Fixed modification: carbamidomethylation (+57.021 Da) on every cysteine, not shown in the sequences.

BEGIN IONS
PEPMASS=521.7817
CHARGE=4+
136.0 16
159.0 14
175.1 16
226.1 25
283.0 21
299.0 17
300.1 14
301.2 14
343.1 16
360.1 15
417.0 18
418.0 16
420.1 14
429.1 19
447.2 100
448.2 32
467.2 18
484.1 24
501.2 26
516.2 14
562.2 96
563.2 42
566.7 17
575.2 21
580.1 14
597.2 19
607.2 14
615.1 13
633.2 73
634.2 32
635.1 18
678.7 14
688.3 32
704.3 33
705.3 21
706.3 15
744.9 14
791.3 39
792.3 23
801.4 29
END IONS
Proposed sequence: SGNPQILELTCEKIPEKK
Confidence: good
Modified residues: only the fixed ones
Chemical formula: C90H154N24O30S
Explained intensity: 21%
Protein: UPF0367 protein Tery_1229 (Tery_1229, Q116J4)
Position in protein: 38-55
Taxon: Trichodesmium erythraeum
Order not fixed by the main ion series: S1-Q5, E8-L9, E12-I14, P15-K18
Identified fragments: 467.2: b5-NH3 | 484.1: b5 | 501.2: y4 | 516.2: y8^2 | 566.7: y9^2 | 580.1: b6-NH3 | 597.2: b6 | 607.2: b11^2 | 688.3: y11^2 | 744.9: y12^2 | 801.4: y13^2

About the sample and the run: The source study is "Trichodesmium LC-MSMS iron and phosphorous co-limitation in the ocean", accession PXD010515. Sample source (organism): Trichodesmium erythraeum IMS101. Experimental condition: strain: IMS101. The digesting enzyme was trypsin. The experiment used Orbitrap Fusion as its mass spectrometer. Expect fragment mass errors of up to 0.5 m/z.